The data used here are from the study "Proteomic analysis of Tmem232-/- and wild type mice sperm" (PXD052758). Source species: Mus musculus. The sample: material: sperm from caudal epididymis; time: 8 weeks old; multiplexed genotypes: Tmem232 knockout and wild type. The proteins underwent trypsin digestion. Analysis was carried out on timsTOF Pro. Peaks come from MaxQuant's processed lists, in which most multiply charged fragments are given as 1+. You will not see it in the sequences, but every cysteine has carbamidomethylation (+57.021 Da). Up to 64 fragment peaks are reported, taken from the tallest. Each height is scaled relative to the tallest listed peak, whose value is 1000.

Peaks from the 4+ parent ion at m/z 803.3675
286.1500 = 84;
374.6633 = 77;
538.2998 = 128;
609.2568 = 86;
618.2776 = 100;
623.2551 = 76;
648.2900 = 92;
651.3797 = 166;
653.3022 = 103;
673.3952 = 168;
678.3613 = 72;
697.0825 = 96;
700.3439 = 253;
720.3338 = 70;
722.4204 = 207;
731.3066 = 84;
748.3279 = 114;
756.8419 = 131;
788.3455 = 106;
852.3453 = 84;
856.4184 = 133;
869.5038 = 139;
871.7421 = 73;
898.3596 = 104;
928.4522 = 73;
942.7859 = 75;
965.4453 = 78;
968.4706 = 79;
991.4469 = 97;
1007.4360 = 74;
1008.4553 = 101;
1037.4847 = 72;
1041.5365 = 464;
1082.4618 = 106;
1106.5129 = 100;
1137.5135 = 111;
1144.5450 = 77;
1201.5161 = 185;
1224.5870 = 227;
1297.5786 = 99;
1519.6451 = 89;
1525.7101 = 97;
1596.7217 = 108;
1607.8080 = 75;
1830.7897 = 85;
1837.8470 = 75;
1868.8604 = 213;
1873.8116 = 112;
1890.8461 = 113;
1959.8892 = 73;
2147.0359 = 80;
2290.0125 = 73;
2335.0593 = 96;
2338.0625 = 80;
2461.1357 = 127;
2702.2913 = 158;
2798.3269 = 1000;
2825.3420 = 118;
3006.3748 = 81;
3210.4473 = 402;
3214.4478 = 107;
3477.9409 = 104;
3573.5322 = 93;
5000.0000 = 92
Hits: unknown